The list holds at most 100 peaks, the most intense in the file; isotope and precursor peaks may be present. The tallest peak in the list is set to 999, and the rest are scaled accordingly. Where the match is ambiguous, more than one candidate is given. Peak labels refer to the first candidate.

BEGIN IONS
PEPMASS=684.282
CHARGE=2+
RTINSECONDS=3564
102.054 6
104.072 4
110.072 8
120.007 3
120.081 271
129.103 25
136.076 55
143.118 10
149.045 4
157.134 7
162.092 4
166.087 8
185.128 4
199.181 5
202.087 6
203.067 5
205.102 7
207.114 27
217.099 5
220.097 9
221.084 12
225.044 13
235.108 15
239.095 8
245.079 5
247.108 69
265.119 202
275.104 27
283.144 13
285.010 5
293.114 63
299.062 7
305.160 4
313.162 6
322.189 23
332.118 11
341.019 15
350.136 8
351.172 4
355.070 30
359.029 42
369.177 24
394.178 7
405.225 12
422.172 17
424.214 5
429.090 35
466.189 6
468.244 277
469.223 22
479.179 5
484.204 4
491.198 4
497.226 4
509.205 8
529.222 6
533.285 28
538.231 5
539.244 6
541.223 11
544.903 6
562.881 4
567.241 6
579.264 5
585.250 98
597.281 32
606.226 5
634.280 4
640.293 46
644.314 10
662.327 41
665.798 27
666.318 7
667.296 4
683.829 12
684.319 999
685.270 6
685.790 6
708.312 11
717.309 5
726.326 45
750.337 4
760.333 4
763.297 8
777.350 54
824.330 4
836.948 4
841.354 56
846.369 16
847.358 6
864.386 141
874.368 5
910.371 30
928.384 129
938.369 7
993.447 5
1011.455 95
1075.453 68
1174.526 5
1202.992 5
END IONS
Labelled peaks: 166.087 (y1 +F), 322.189 (y2 +R), 469.223 (y3 +M[+15.9949]), 597.281 (y4 +Q), 726.326 (y5 +E), 841.354 (y6 +D), 928.384 (y7 +S), 1075.453 (y8 +F), 538.231 (y8 2+), 293.114 (b2 +EY), 305.160 (y2-NH3), 405.225 (y3-CH4SO), 533.285 (y4-CH4SO), 662.327 (y5-CH4SO), 708.312 (y5-H2O), 777.350 (y6-CH4SO), 824.330 (y6-NH3), 864.386 (y7-CH4SO), 910.371 (y7-H2O), 1011.455 (y8-CH4SO), 529.222 (y8-H2O 2+), 1174.526 (y9-CH4SO), 275.104 (b2-H2O), 422.172 (b3-H2O), 509.205 (b4-H2O), 102.054 (a1), 265.119 (a2), 203.067 (int. SD), 207.114 (int. FS-CO), 217.099 (int. FS-H2O), 235.108 (int. FS), 245.079 (int. DE), 350.136 (int. FSD), 479.179 (int. FSDE), 120.081 (immonium F), 136.076 (immonium Y)
Candidate sequences:
* EYFSDEQM[+15.9949]RF (0.99)
Calculated mass: 1366.5500 Da | Share of listed intensity explained: 43% | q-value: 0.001 | Protein's organism: Homo sapiens

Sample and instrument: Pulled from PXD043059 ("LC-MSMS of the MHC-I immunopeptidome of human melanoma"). The sample was taken from Homo sapiens. The study maps the MHC class I immunopeptidome of human melanoma to identify tumor antigens for immunotherapy. HLA class I-bound peptides were immunopurified and sequenced by LC-MS/MS, and the peptides were identified against sample-specific databases built from RNA-sequencing. The deposited runs come from several melanoma samples (cell lines or tumor tissues), each injected once or twice, with no treatment groups. Sample conditions: extract: MHC class I immunoprecipitated peptides. The analysis was done without digesting the sample with a protease. Spectra from orbitrap.